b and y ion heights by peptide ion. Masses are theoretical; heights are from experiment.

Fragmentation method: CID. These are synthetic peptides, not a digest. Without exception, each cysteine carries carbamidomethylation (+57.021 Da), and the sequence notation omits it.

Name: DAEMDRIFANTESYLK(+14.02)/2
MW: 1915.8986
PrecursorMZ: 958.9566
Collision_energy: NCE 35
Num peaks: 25
437.276 2 y3
524.308 13 y4
525.240 4 b9^2+
632.785 1 b11^2+
653.350 2 y5
678.370 44 y11^2+
718.282 4 b6
735.883 2 y12^2+
754.398 3 y6
801.403 21 y13^2+
831.367 3 b7
865.925 2 y14^2+
868.441 4 y7
901.443 100 y15^2+
939.478 6 y8
978.435 5 b8
1049.472 5 b9
1086.547 9 y9
1163.515 4 b10
1199.631 7 y10
1264.563 2 b11
1393.605 12 b12
1480.637 3 b13
1643.701 4 b14
1756.785 5 b15

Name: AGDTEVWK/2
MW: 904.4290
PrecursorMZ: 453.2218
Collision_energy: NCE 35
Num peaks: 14
147.113 12 y1
244.093 24 b3
333.192 45 y2
345.140 19 b4
389.193 10 y6^2+
417.703 5 y7^2+
432.261 26 y3
474.183 12 b5
561.303 29 y4
573.251 26 b6
662.351 52 y5
759.331 36 b7
777.378 100 y6
834.399 40 y7

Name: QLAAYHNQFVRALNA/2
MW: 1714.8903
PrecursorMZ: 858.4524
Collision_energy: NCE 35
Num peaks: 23
544.320 58 y5
585.312 16 y10^2+
643.389 16 y6
664.847 16 b11^2+
666.844 32 y11^2+
684.346 16 b6
700.365 37 b12^2+
702.363 11 y12^2+
737.881 37 y13^2+
756.907 89 b13^2+
790.457 26 y7
794.423 11 y14^2+
798.389 11 b7
813.929 100 b14^2+
918.516 16 y8
926.448 5 b8
1032.558 53 y9
1073.516 5 b9
1169.617 53 y10
1172.585 16 b10
1332.681 21 y11
1403.718 11 y12
1474.755 5 y13

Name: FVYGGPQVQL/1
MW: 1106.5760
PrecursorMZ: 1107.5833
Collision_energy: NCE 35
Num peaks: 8
524.250 2 b5
584.340 19 y5
641.362 7 y6
698.383 13 y7
749.362 18 b7
848.430 100 b8
861.446 40 y8
976.489 49 b9

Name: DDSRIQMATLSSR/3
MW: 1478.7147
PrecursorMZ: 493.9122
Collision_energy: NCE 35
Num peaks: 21
231.061 12 b2
262.151 12 y2
282.161 8 y5^2+
349.183 64 y3
358.172 24 b6^2+
383.200 8 y7^2+
423.692 20 b7^2+
459.211 100 b8^2+
462.267 36 y4
474.194 8 b4
509.735 44 b9^2+
563.315 60 y5
566.277 36 b10^2+
581.822 4 y10^2+
587.278 8 b5
609.793 12 b11^2+
625.338 24 y11^2+
634.352 12 y6
715.337 12 b6
765.392 12 y7
917.415 4 b8

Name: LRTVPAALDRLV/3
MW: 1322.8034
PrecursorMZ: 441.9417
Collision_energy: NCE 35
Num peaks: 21
231.170 1 y2
270.192 4 b2
284.184 13 b5^2+
308.195 58 y5^2+
319.703 18 b6^2+
343.713 29 y6^2+
355.221 100 b7^2+
371.240 2 b3
387.271 7 y3
411.763 84 b8^2+
427.758 10 y8^2+
469.277 6 b9^2+
470.309 15 b4
502.298 93 y4
547.327 9 b10^2+
603.870 37 b11^2+
615.382 53 y5
638.398 28 b6
686.420 13 y6
709.436 41 b7
757.457 3 y7

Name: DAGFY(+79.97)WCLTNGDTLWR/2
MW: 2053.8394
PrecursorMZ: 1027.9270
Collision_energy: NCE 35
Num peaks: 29
361.198 19 y2
391.161 7 b4
474.282 11 y3
575.330 31 y4
618.296 2 y10^2+
634.191 30 b5
690.357 12 y5
747.378 43 y6
820.270 32 b6
832.850 5 y12^2+
861.421 57 y7
906.384 13 y13^2+
934.895 42 y14^2+
962.469 100 y8
970.414 20 y15^2+
980.301 41 b7
1075.553 53 y9
1093.385 51 b8
1194.433 20 b9
1235.584 52 y10
1308.475 15 b10
1365.497 6 b11
1421.663 54 y11
1480.524 14 b12
1581.572 6 b13
1664.693 17 y12
1694.656 11 b14
1811.761 2 y13
1880.735 9 b15